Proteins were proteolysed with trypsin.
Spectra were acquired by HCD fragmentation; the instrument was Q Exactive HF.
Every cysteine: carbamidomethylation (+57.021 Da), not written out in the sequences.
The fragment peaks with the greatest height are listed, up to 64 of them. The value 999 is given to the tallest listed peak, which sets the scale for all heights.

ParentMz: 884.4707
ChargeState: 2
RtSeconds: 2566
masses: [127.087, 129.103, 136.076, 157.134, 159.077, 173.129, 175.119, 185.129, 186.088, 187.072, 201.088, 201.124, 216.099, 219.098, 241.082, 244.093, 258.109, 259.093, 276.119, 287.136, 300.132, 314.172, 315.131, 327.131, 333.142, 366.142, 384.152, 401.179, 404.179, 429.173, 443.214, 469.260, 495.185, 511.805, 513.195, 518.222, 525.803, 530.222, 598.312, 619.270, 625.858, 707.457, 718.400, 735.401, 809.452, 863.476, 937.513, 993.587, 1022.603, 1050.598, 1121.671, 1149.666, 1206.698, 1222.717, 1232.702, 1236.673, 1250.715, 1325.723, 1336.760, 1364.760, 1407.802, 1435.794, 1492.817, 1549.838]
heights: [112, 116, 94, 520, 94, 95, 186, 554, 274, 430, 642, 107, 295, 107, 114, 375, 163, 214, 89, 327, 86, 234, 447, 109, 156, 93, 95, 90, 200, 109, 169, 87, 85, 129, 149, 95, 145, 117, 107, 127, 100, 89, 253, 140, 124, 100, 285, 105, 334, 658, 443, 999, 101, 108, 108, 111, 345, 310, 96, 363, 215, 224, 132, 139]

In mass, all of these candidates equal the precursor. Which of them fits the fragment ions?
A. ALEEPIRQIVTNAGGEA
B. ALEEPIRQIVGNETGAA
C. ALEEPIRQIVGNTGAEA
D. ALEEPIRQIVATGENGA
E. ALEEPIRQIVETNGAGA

A, which is ALEEPIRQIVTNAGGEA. The matched b and y ions number 23 for A, 12 for B, 14 for C, 11 for D and 11 for E.

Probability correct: 99%
Identified fragments: 219.098 [y2 +EA], 276.119 [y3 +G], 333.142 [y4 +G], 404.179 [y5 +A], 518.222 [y6 +N], 619.270 [y7 +T], 1325.723 [y13], 185.129 [b2 +AL], 314.172 [b3 +E], 443.214 [b4 +E], 809.452 [b7 +PIR], 937.513 [b8 +Q], 469.260 [b8++], 1050.598 [b9 +I], 525.803 [b9++], 1149.666 [b10 +V], 1250.715 [b11 +T], 625.858 [b11++], 1364.760 [b12 +N], 1435.794 [b13 +A], 718.400 [b13++], 1492.817 [b14 +G], 1549.838 [b15 +G], 201.088 [y2-H2O], 258.109 [y3-H2O], 315.131 [y4-H2O], 1232.702 [b11-H2O], 157.134 [a2], 1022.603 [a9], 1121.671 [a10], 1222.717 [a11], 1336.760 [a12], 1407.802 [a13], 159.077 [int(GE-CO)], 173.129 [int(VT-CO)], 186.088 [int(NA)], 187.072 [int(GE)], 201.124 [int(VT)], 216.099 [int(TN)], 241.082 [int(EE-H2O)], 244.093 [int(GGE)], 259.093 [int(EE)], 287.136 [int(TNA)], 300.132 [int(NAGG)], 707.457 [int(PIRQIV)]